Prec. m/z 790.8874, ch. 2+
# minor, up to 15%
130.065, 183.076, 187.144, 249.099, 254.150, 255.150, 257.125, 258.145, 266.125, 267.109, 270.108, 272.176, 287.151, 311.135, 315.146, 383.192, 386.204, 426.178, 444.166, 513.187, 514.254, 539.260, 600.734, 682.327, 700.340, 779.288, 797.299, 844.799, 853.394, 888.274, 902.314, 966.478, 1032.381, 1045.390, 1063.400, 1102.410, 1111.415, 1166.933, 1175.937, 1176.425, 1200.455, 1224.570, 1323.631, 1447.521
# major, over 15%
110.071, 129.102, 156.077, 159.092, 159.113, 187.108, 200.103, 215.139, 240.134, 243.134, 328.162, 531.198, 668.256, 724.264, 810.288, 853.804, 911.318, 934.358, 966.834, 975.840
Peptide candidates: {"EKVEEITIDDFDK": "90%"}
Calculated monoisotopic mass: 1579.7617 Da
Intensity explained: 9%
Neutral mass: 1579.760 Da
Fragment assignments:
129.10 y1-H2O
240.13 b2-H2O
258.15 b2
539.26 y9-H2O 2+
853.39 y7
966.48 y8
1224.57 y10
1323.63 y11
Probable second peptide in the scan: SVAQQWLEGTLEDSGDSC[Carbamidomethyl]HEHEHSC[Carbamidomethyl]QH, 4+, precursor 791.58. Ions: y1 156.08, b2 187.11, b4 386.20, y3 444.17, y4 531.20, y5 668.26, b6 700.34, y6 797.30, y7 934.36, y8 1063.40, y9 1200.46, y11 1447.52

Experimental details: enzyme=trypsin. Note that the data were acquired on Orbitrap Exploris 480 with HCD fragmentation.